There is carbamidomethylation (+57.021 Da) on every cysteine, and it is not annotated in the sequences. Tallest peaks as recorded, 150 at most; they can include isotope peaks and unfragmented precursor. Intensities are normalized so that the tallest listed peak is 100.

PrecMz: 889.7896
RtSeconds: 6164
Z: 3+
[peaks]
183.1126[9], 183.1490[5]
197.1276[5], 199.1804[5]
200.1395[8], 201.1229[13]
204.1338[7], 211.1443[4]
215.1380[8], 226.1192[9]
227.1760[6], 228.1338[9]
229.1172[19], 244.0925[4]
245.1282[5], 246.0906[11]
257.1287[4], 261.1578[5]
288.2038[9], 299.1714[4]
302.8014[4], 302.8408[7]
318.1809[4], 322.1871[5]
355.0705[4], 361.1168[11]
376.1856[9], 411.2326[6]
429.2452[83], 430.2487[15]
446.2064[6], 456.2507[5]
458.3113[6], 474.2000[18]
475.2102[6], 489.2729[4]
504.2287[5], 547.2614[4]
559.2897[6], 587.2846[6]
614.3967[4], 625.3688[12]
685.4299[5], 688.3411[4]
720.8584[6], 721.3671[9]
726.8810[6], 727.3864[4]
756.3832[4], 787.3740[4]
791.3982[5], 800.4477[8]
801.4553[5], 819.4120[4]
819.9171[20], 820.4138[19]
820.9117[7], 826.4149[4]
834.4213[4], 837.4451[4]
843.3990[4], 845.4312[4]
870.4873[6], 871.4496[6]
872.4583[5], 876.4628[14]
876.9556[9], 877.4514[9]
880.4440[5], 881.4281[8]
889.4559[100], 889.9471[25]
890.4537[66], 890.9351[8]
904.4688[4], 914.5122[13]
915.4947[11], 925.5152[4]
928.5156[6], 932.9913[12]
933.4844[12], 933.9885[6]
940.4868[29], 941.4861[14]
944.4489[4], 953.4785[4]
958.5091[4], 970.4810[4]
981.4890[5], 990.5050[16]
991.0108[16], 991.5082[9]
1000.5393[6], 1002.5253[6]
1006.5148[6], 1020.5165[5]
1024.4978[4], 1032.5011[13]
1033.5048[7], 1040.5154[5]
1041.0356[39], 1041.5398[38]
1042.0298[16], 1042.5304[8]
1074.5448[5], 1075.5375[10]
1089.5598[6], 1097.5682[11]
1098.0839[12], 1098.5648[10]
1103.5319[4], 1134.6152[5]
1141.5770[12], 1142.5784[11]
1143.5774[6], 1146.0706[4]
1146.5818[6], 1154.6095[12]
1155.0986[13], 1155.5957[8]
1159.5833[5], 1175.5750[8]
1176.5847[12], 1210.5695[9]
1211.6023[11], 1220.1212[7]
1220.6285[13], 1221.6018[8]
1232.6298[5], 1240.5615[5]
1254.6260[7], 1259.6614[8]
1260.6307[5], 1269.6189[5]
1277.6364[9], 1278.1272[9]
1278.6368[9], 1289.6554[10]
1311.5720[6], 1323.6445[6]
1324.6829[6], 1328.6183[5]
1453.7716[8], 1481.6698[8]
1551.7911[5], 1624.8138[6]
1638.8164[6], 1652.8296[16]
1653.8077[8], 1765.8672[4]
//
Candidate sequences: {"IDMNLTDLLGELQRDPW(+31.99)PVPQGK": "fairly confident, 90%"}
Formula: C117H187N31O38S
Monoisotopic mass: 2666.3374 Da
Matched intensity: 44%
Backbone bonds with an ion: 16 of 22
Source protein: Protein transport protein Sec23A (Sec23a, Q01405)
Species: Mus musculus
Residues the ladder does not order: L12-Q13, R14-D15, P16-W17, P18-V19, P20-Q21, G22-K23
Assignments: y2+ at 204.1338; y4+ at 429.2452; y6+ at 625.3688; y8+ at 940.4868; y10+ at 1211.6023; y12++ at 726.8810; y13++ at 791.3982; y14+ at 1638.8164; y14++ at 819.9171; y15++ at 876.4628; y16++ at 932.9913; y17++ at 990.5050; y18++ at 1041.0356; y19++ at 1097.5682; y20++ at 1154.6095; y21++ at 1220.1212; y22++ at 1277.6364; b2+ at 229.1172; b4+ at 474.2000; b5+ at 587.2846; b6+ at 688.3411; b21++ at 1232.6298; y4-H2O+ at 411.2326; y7-NH3+ at 826.4149; y17-H2O++ at 981.4890; y18-NH3++ at 1032.5011; y20-NH3++ at 1146.0706; b20-H2O++ at 1159.5833; a2+ at 201.1229; a4+ at 446.2064; a5+ at 559.2897; internal-PV at 197.1276; internal-LL-CO at 199.1804; internal-NL-CO at 200.1395; internal-LT at 215.1380; internal-PQ at 226.1192; internal-LL at 227.1760; internal-NL at 228.1338; internal-MN at 246.0906; internal-DMN at 361.1168; y4+ isotope at 430.2487; y12++ isotope at 727.3864; y14++ isotope at 820.4138; y14++ 2nd isotope at 820.9117; y8+ isotope at 941.4861; y17++ isotope at 991.0108; y17++ 2nd isotope at 991.5082; y18++ isotope at 1041.5398; y20-NH3++ isotope at 1146.5818; y21++ isotope at 1220.6285; y22++ isotope at 1278.1272; y22++ 2nd isotope at 1278.6368

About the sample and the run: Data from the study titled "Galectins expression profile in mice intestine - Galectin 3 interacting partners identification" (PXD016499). The sample comes from Mus musculus. Experimental condition: strain: C57BL/6; material: jejunum enterocytes. The protein sample was treated with trypsin for digestion. Fragmentation = HCD.